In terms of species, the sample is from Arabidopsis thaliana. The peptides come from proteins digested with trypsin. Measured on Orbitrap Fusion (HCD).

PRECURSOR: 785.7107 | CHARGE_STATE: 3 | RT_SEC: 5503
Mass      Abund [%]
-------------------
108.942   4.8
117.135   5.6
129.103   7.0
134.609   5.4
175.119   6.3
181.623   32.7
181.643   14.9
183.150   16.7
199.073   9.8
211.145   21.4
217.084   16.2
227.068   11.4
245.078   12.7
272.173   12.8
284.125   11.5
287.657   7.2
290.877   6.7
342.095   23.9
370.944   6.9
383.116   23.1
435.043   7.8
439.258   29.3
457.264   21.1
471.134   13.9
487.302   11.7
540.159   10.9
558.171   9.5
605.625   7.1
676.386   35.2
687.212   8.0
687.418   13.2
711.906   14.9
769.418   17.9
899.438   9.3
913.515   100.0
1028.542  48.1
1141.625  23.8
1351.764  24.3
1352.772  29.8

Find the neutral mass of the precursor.
2354.110 Da. Working: subtract the proton mass 1.00728 from the m/z, then multiply by 3.

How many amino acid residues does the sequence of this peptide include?
21 residues in total.

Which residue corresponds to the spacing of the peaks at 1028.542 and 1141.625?
It works out to 113.083, which fits leucine or isoleucine (L/I) (residue mass 113.084).

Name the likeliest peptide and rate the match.
EDDESEIDAPLLDPESLSKPR
Reliability: high

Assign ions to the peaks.
y1 at 175.119; int PL-CO at 183.150; int PL at 211.145; a2 at 217.084; b2-H2O at 227.068; b2 at 245.078; y2 at 272.173; int DAP at 284.125; b3-H2O at 342.095; int PLLD at 439.258; y8++ at 457.264; b4-H2O at 471.134; y4 at 487.302; b5-H2O at 558.171; y12++ at 676.386; b6-H2O at 687.212; y6 at 687.418; y13++ at 711.906; y14++ at 769.418; y8 at 913.515; y9 at 1028.542; y10 at 1141.625; y12 at 1351.764; y12 iso1 at 1352.772